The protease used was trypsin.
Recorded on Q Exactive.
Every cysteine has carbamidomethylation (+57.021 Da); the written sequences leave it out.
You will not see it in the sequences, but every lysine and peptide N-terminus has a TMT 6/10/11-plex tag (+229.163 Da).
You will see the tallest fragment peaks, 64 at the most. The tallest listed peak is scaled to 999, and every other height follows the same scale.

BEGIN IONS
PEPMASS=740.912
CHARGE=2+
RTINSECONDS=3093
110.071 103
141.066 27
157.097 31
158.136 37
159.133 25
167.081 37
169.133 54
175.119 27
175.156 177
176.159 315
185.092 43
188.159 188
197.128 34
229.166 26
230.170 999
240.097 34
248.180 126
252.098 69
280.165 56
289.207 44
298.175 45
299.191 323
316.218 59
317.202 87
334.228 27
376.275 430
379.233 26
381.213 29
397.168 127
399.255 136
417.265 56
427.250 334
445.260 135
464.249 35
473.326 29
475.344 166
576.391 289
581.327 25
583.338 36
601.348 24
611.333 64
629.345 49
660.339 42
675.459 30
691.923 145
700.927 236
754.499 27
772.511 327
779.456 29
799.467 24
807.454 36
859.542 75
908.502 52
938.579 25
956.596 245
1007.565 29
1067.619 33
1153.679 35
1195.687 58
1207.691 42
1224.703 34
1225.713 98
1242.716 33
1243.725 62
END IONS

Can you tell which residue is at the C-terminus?
That is lysine (K).

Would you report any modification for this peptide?
Yes, list phosphorylation on S1.

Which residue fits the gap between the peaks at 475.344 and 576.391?
The gap comes to 101.047. The residue that fits is threonine (T), residue mass 101.048.

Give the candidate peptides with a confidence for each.
S(ph)QPSPVTVK (very strong)

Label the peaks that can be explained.
230.170	tag ion
280.165	internal-PVT-H2O
298.175	internal-PVT
376.275	y1
381.213	internal-PSPV
397.168	b1
427.250	b2-H3PO4
475.344	y2
576.391	y3
581.327	internal-PSPVTV
611.333	b4-H3PO4
675.459	y4
691.923	precursor-H3PO4++
754.499	y5-H2O
772.511	y5
807.454	b6-H3PO4
859.542	y6
908.502	b7-H3PO4
938.579	y7-H2O
956.596	y7
1007.565	b8-H3PO4
1067.619	y8-NH3

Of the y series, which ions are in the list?
y1, y2, y3, y4, y5, y6 and y7.

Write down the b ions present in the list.
b1.

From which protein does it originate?
Tetratricopeptide repeat protein 28 (TTC28, Q96AY4), residues 2224 to 2232.

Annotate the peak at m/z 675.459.
m/z 675.459 represents y4, namely the last 4 residues (VTVK), charge 1+.